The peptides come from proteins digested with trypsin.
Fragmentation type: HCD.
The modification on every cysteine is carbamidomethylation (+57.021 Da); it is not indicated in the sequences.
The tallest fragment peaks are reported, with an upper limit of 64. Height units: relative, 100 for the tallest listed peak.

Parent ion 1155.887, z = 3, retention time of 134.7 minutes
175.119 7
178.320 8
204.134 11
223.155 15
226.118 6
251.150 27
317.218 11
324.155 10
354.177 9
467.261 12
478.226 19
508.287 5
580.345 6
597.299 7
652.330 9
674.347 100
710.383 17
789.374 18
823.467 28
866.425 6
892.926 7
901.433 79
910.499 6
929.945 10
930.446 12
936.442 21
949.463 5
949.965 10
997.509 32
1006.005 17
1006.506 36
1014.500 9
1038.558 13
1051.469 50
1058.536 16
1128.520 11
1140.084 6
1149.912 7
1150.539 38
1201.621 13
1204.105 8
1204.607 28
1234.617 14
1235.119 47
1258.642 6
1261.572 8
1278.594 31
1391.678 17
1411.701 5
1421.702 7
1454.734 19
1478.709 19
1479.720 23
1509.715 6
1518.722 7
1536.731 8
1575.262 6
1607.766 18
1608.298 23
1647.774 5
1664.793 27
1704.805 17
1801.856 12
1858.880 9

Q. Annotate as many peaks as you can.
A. y1 +R at 175.119; y4 +STD at 478.226; y6 +PV at 674.347; y7 +D at 789.374; y8 +F at 936.442; y9 +D at 1051.469; y10 +V at 1150.539; y11 +Q at 1278.594; y12 +L at 1391.678; y13 +S at 1478.709; y15 +PE at 1704.805; y16 +P at 1801.856; y16++ at 901.433; b5 at 597.299; b6 +I at 710.383; b7 +I at 823.467; b8 +S at 910.499; b9 +Q at 1038.558; b10 +Y at 1201.621; b11 +G at 1258.642; b12 +Y at 1421.702; b13 +D at 1536.731; b14 +A at 1607.766; b15 +G at 1664.793; b17 +PP at 1858.880; b17++ at 929.945; y11-NH3 at 1261.572; y16-NH3++ at 892.926; b2-H2O at 226.118; b3-NH3 at 324.155; b13-H2O at 1518.722; b15-NH3 at 1647.774; int. PQQ at 354.177; int. PQQI at 467.261; int. PQQII at 580.345; int. PPESLQ at 652.330; b17++ isotope at 930.446; y13 isotope at 1479.720

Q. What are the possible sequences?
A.
1) KDPQQIISQYGYDAGPPESLQVDFDPVSTDR - confident
Likely co-fragmented peptide: HLGTVGGLFDPQGERGEFIPGLEPEGDETIIGK (3+), giving y2 at 204.134; b2 at 251.150; y3 at 317.218; b5 at 508.287; b10 at 997.509; y10 at 1058.536; y14 at 1454.734